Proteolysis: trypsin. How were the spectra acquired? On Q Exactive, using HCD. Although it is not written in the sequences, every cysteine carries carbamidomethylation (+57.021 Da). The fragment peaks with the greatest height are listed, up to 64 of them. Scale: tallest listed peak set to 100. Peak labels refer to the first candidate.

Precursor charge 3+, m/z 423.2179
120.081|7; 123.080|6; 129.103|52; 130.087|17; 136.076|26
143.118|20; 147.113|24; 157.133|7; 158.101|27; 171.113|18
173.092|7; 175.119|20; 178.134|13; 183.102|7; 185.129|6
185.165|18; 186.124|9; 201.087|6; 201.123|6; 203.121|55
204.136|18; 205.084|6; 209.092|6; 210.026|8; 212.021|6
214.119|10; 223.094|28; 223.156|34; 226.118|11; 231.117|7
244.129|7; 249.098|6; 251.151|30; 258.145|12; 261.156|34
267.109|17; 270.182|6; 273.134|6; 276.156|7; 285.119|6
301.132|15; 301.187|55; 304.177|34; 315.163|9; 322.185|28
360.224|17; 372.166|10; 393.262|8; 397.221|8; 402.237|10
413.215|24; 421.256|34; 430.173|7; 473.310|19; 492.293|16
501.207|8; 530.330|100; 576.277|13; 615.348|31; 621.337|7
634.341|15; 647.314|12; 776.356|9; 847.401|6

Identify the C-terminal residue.
Lysine [K].

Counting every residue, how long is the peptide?
11 residues long.

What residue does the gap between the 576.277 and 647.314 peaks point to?
It works out to 71.037, which fits alanine (A) (residue mass 71.037).

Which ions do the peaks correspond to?
147.11 y_1 +K; 276.16 y_2 +E; 413.22 y_3 +H; 576.28 y_4 +Y; 647.31 y_5 +A; 776.36 y_6 +E; 847.40 y_7 +A; 251.15 b_2 +HI; 322.19 b_3 +A; 421.26 b_4 +V; 492.29 b_5 +A; 621.34 b_6 +E; 129.10 y_1-H2O; 130.09 y_1-NH3; 258.15 y_2-H2O; 304.18 b_3-H2O; 223.16 a_2; 393.26 a_4; 372.17 int. AYH; 430.17 int. YHE; 501.21 int. EAYH; 136.08 Imm-Y

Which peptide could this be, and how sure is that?
HIAVAEAYHEK
P(correct): 0.99
Lower-ranked matches: -

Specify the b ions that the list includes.
b2, b3, b4, b5 and b6.

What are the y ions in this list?
y1, y2, y3, y4, y5, y6 and y7.